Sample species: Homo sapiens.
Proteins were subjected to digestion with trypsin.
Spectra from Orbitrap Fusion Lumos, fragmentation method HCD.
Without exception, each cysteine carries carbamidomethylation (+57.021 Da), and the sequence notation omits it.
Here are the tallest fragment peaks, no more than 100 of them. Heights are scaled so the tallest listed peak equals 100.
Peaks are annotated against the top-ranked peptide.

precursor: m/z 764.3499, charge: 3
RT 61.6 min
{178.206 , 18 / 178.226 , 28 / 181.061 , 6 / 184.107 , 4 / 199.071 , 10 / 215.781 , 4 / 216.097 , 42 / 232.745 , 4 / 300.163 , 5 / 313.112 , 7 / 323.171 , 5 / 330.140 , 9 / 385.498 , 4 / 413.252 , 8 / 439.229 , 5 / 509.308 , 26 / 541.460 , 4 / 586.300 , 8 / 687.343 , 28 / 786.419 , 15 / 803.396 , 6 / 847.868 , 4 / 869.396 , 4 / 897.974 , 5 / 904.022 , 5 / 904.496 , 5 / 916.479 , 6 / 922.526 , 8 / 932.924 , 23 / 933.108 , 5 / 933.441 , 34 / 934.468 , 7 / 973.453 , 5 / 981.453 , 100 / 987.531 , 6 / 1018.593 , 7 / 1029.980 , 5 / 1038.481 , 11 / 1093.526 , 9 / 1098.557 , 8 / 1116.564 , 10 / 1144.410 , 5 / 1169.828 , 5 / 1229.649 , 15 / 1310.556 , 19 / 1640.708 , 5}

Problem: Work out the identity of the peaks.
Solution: b2-17 (199.071), b2 (216.097), b3-17 (313.112), int. PPQ (323.171), b3 (330.140), y3 (439.229), y4 (586.300), y5 (687.343), y6 (786.419), y14^2 (932.924), y15^2 (981.453), b9 (1038.481), y8 (1093.526), y10 (1310.556)

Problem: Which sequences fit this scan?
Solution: SQNPPQSK(+114.04)GCCFVTFYTR (prob. 0.99)

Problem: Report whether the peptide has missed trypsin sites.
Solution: No.